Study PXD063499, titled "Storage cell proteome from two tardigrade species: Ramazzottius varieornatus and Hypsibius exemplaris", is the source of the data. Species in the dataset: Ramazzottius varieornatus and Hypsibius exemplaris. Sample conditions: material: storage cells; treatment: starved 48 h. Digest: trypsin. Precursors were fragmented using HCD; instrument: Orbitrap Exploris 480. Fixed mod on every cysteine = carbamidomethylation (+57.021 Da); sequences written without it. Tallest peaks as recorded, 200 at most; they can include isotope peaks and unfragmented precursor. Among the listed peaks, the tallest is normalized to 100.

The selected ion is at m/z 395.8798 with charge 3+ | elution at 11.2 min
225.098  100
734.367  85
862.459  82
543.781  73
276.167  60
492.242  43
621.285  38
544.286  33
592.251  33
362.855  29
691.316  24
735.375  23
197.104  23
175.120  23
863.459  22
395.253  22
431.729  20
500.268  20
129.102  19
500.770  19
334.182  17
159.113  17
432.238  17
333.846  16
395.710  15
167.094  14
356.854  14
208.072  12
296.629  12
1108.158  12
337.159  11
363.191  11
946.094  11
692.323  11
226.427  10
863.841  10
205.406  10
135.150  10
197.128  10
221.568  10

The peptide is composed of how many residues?
The peptide has 10 residues.

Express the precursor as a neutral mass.
1184.618 Da, found by subtracting 1.00728 from the m/z and multiplying the difference by 3.

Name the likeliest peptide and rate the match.
1) VSHKIESETR, confident, 99%

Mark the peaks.
175.120 (y1); 276.167 (y2); 492.242 (y4); 621.285 (y5); 734.367 (y6); 862.459 (y7); 431.729 (y7^2+); 500.268 (y8^2+); 333.846 (y8^3+); 543.781 (y9^2+); 362.855 (y9^3+); 159.113 (a2); 197.104 (SH-CO internal); 225.098 (SH internal); 334.182 (y8^3+ M+1); 363.191 (y9^3+ M+1); 500.770 (y8^2+ M+1); 544.286 (y9^2+ M+1); 735.375 (y6 M+1); 863.459 (y7 M+1)